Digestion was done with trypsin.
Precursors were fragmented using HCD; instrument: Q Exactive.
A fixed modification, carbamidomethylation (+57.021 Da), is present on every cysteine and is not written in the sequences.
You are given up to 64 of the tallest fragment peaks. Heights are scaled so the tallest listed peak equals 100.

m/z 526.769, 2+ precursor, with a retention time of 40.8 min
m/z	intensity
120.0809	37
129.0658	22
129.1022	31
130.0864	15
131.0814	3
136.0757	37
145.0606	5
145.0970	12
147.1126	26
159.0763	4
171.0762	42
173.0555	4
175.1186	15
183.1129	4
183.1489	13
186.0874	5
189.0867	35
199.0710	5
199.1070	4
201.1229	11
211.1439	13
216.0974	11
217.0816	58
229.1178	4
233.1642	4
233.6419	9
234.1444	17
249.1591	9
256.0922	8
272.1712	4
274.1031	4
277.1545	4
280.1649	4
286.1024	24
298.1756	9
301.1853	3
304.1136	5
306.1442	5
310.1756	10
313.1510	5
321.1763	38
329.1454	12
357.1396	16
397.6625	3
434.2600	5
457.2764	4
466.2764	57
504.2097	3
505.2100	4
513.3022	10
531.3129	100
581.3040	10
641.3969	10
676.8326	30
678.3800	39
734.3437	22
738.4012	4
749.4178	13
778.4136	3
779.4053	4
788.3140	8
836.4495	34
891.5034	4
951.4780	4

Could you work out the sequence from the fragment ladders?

The uncharged mass of the precursor at m/z 526.769 (2+) is 1051.523 Da.

y series read C-terminus first; origin at water plus a proton (19.018):
y1 147.1126: +128.0948 = K
y2 234.1444: +87.0318 = S
y3 321.1763: +87.0319 = S
y4 434.2600: +113.0837 = L/I
y5 531.3129: +97.0529 = P
y6 678.3800: +147.0671 = F
y7 749.4178: +71.0378 = A
y8 836.4495: +87.0317 = S
y9 951.4780: +115.0285 = D
Remainder from the last y ion to MH+: 101.05 = T

b ions in order from the N-terminus, measured from a proton (1.007):
b2 217.0816: +216.0743 = a gap, perhaps D + T, or E + S
b3 304.1136: +87.0320 = S

It matches TDSAFPLSSK, which is 1051.519 Da by calculation. The masses do not tell L from I, so that choice is not read from the ladders.

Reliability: 0.99
Fragment annotation: y1 = 147.1126, y2 = 234.1444, y3 = 321.1763, y4 = 434.2600, y5 = 531.3129, y6 = 678.3800, y7 = 749.4178, y8 = 836.4495, y9 = 951.4780, b2 = 217.0816, b3 = 304.1136, y1-18 = 129.1022, y1-17 = 130.0864, y5-18 = 513.3022, b2-18 = 199.0710, b3-18 = 286.1024, b4-18 = 357.1396, b5-18 = 504.2097, a2 = 189.0867, SA-28 internal = 131.0814, SA internal = 159.0763, LS-18 internal = 183.1129, PL-28 internal = 183.1489, LS internal = 201.1229, PL internal = 211.1439, DSA-18 internal = 256.0922, DSA internal = 274.1031, PLS-18 internal = 280.1649, PLS internal = 298.1756, SAF internal = 306.1442, imm. F = 120.0809